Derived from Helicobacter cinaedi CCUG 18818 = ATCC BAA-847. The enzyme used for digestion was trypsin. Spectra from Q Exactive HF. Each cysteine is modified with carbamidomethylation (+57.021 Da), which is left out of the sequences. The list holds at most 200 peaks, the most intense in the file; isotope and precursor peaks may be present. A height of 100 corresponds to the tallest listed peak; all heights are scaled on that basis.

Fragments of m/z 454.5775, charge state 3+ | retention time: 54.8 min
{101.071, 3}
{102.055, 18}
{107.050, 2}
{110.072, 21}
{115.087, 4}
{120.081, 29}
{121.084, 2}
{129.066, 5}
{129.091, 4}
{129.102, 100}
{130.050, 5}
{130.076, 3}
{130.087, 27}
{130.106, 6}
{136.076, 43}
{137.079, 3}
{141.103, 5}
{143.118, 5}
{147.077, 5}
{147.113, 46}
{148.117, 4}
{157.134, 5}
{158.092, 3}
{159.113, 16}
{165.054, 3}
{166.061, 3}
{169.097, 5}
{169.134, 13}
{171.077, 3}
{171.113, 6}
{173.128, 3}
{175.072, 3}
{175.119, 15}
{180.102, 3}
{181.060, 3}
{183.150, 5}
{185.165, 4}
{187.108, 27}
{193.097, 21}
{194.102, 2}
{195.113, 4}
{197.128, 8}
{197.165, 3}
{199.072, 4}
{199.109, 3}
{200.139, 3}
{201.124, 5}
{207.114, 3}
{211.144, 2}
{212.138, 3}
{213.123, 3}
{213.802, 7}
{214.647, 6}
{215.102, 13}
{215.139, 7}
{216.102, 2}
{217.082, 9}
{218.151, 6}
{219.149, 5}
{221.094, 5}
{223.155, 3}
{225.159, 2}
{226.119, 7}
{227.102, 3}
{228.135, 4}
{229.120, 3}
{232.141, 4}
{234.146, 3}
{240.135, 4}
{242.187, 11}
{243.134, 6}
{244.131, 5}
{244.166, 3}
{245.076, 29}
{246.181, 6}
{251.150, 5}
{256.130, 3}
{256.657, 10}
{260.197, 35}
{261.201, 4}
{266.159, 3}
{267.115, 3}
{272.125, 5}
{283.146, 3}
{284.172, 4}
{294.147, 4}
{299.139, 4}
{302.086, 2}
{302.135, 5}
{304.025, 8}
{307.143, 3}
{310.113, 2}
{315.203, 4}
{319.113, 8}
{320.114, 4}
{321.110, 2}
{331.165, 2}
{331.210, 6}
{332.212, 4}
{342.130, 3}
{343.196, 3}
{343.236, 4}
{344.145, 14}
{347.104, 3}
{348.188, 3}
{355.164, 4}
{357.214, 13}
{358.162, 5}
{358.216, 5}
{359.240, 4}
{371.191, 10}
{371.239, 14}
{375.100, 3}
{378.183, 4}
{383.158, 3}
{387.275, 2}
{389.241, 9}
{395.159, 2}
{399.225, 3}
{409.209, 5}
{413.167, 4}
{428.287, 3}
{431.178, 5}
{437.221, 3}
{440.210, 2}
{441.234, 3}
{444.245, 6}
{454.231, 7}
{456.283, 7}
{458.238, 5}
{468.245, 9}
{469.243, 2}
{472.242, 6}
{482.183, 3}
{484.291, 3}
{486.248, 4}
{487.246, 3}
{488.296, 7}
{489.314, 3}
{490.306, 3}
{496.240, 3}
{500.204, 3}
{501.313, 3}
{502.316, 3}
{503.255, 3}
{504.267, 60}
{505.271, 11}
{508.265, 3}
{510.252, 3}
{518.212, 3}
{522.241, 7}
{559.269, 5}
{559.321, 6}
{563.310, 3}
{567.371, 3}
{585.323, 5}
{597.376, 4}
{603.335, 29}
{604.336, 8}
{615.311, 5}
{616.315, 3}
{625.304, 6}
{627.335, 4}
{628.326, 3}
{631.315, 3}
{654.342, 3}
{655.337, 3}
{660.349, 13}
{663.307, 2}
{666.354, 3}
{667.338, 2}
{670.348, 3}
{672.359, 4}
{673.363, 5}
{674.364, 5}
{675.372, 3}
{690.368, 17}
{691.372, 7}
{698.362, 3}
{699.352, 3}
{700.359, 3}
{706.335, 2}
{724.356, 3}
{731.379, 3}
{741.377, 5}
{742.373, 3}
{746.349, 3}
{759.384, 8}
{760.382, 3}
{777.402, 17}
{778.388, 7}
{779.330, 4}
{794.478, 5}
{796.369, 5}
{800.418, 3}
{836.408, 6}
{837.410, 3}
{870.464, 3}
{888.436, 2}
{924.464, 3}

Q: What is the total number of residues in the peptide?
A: Its length is 12 residues.

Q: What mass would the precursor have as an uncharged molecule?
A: 1360.711 Da. Working: subtract the proton mass 1.00728 from the m/z, then multiply by 3.

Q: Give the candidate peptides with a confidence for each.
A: LKDVESSVDELK (confidence 99%)

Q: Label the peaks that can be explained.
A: 129.102 = y1-H2O; 504.267 = y4; 147.113 = y1; 260.197 = y2; 603.335 = y5; 130.087 = y1-NH3; 102.055 = imm E; 690.368 = y6; 777.402 = y7; 344.145 = int(DVE); 357.214 = b3; 242.187 = b2; 505.271 = y4 M+1; 371.191 = b7-H2O^2+; 389.241 = y3; 604.336 = y5 M+1; 759.384 = b7; 456.283 = b4; 691.372 = y6 M+1; 472.242 = int(KDVE); 741.377 = b7-H2O; 585.323 = b5; 431.178 = int(DVES); 358.216 = b3 M+1; 358.162 = int(DEL); 302.135 = int(SVD); 672.359 = b6; 148.117 = y1 M+1; 261.201 = y2 M+1; 654.342 = b6-H2O; 760.382 = b7 M+1; 503.255 = y9^2+; 343.196 = int(KDV); 428.287 = a4; 888.436 = y8-H2O; 225.159 = b2-NH3

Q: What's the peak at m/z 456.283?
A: The ion at m/z 456.283 is b4, corresponding to the first 4 residues (LKDV), charge 1+.